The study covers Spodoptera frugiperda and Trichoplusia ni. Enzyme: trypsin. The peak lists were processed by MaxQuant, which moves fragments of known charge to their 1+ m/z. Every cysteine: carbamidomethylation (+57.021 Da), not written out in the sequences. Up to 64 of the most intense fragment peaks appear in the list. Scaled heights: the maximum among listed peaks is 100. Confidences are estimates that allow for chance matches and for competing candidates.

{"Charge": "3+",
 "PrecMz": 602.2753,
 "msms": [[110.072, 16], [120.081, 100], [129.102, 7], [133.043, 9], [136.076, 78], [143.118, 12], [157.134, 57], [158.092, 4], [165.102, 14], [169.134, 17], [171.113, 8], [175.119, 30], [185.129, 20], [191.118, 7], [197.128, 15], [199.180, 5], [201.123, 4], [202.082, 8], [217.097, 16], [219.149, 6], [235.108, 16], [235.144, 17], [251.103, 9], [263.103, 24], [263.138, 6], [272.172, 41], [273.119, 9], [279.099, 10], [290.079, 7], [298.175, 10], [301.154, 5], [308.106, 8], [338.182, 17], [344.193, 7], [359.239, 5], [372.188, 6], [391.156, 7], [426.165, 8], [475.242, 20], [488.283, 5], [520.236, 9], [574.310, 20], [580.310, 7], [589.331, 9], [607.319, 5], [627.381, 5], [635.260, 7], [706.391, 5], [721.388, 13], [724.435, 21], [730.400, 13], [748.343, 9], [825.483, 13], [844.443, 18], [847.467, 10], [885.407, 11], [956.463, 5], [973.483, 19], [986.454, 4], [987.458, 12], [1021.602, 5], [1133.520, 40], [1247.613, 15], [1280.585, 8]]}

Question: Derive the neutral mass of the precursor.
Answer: Subtract 1.00728 from the m/z and multiply the result by 3: 1803.804 Da.

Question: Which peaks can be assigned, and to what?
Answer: 175.119 -> y1; 338.182 -> y2; 475.242 -> y3; 574.310 -> y4; 730.400 -> y6; 844.443 -> y7; 973.483 -> y8; 1133.520 -> y9; 1280.585 -> y10; 263.103 -> b2; 426.165 -> b3; 158.092 -> y1-NH3; 956.463 -> y8-NH3; 235.108 -> a2; 235.144 -> int YV-CO; 251.103 -> int DY-CO; 263.138 -> int YV; 279.099 -> int DY; 290.079 -> int CE; 308.106 -> int FC; 110.072 -> imm H; 120.081 -> imm F; 133.043 -> imm C(cam); 136.076 -> imm Y

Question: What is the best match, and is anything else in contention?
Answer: FDYVFCENGVVHYR, firm, 99%

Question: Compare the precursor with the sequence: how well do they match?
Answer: Against the calculated m/z of 602.2752, the error is +0.1 ppm.

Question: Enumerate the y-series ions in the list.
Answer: y1, y2, y3, y4, y6, y7, y8, y9 and y10.

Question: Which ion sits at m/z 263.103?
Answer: The identity of the m/z 263.103 peak is b2: the first 2 residues (FD), charge 1+.